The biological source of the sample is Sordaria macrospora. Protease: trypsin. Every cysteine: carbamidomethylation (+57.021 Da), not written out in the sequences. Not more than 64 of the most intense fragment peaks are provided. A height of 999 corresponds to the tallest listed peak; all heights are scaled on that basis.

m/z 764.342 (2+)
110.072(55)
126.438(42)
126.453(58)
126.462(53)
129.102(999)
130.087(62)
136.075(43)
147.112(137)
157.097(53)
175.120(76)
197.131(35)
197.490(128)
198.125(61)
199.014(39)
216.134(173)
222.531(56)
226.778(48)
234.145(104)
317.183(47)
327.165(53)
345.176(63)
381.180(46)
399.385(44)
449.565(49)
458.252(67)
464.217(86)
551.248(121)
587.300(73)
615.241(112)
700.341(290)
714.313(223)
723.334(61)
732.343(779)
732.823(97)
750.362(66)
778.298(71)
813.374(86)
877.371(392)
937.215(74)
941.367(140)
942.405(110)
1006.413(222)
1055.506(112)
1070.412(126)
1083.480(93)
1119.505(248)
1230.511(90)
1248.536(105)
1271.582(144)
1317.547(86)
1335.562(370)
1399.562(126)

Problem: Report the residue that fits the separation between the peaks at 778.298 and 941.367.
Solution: Gap of 163.069 observed, consistent with residue mass 163.063 for tyrosine (Y).

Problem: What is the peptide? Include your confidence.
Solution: KSELEYYSM[Oxidation]M[Oxidation]SK
Match probability: 0.99
Not ruled out: none close

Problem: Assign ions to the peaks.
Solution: 147.112: y1, 234.145: y2, 381.180: y3, 615.241: y5, 778.298: y6, 941.367: y7, 1070.412: y8, 1399.562: y11, 216.134: b2, 345.176: b3, 458.252: b4, 587.300: b5, 750.362: b6, 129.102: y1-H2O, 130.087: y1-NH3, 464.217: y4-CH4SO, 551.248: y5-CH4SO, 714.313: y6-CH4SO, 877.371: y7-CH4SO, 1006.413: y8-CH4SO, 1248.536: y10-CH4SO, 1335.562: y11-CH4SO, 198.125: b2-H2O, 327.165: b3-H2O, 732.343: b6-H2O, 317.183: a3, 136.075: imm Y

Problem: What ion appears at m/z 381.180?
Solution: Assignment for m/z 381.180: y3, i.e. the last 3 residues (MSK), charge 1+.

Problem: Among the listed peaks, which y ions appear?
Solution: y1, y2, y3, y5, y6, y7, y8 and y11.

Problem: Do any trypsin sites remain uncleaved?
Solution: 1 in total, after K1.

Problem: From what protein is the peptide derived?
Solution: Ribosomal protein eL8/eL30/eS12/Gadd45 domain-containing protein (SMACR_05515, A0A8S8ZXR1), residues 56 to 67.